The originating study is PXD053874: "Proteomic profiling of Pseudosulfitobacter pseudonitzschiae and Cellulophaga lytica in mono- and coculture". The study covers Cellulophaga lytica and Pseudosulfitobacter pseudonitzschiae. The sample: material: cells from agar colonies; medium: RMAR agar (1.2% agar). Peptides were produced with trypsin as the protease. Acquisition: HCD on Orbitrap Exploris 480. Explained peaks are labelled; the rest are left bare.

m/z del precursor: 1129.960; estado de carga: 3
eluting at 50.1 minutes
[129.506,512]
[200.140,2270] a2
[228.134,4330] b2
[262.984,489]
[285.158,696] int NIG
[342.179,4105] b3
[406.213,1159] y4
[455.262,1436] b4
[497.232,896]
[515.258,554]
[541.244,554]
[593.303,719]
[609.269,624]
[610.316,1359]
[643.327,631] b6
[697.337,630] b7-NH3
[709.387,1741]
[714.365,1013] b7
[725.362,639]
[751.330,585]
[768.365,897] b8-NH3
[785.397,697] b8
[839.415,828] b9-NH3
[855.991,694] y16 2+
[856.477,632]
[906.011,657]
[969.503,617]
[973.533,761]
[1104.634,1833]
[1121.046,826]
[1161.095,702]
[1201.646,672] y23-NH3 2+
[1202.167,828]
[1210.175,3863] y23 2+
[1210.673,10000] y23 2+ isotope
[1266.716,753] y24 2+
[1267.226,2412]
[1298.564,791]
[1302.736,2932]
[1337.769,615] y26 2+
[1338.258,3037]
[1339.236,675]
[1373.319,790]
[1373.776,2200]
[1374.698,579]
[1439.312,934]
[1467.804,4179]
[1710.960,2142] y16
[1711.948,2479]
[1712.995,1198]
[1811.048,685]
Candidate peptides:
1) NINIGMAAALPDGNLIVPVIKNADQLNLVGMAK: 0.90
Theoretical neutral mass: 3386.8418 Da
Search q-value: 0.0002
Organism: Cellulophaga lytica
Order not shown by the fragments: N1-I2, G5-M6, P11-V17, P18-V29, G30-K33